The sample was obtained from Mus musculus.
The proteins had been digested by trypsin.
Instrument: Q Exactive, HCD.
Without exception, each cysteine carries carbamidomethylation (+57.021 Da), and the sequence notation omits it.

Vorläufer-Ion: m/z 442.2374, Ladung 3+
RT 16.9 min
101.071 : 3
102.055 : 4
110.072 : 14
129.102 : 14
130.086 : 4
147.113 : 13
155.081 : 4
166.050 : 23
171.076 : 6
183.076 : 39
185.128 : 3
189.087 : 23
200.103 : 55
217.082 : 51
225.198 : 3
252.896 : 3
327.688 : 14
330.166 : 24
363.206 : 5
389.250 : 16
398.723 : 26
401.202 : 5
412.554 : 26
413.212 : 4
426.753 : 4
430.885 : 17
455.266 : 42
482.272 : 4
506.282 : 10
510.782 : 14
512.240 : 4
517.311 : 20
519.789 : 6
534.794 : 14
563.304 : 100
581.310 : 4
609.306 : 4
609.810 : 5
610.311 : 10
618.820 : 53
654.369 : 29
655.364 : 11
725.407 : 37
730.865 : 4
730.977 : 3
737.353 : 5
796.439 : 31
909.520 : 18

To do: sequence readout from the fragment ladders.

Precursor (3+) at m/z 442.2374: neutral mass 1323.690 Da.

y ladder from the C-terminus, baseline water + proton = 19.018:
y1 147.113: +128.095 = K
y? 389.250: +242.137 = tentatively E + L/I, or K + N, order unknown
y? 517.311: +128.061 = Q
y? 654.369: +137.058 = H
y? 725.407: +71.038 = A
y? 796.439: +71.032 = A
y? 909.520: +113.081 = L/I
Interval from the last y ion to the full peptide (MH+): 415.18 = a gap (residues unknown)

These singly charged ions give only part of the sequence: {415.18}LAAHQ{242.137}K. L = Leu or Ile.

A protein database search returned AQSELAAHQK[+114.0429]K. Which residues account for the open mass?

415.18 = AQSE (calculated 415.170)
242.137 = K[+114.0429] (calculated 242.138)
Whole peptide: calculated 1323.690 Da, measured 1323.690.

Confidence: confident
Annotation:
imm(Q): 101.071
imm(E): 102.055
imm(H): 110.072
y(1)-H2O: 129.102
y(1)-NH3: 130.086
y(1): 147.113
b(2)-NH3: 183.076
internal-LA: 185.128
internal-SE-CO: 189.087
b(2): 200.103
internal-SE: 217.082
y(4)++: 327.688
internal-SEL: 330.166
y(5)++: 363.206
y(2): 389.250
y(6)++: 398.723
internal-SELA: 401.202
y(7)++: 455.266
y(8)-H2O++: 510.782
b(5)-NH3: 512.240
y(3): 517.311
y(8)++: 519.789
y(9)++: 563.304
y(10)-NH3++: 618.820
y(4): 654.369
y(5): 725.407
y(6): 796.439
y(7): 909.520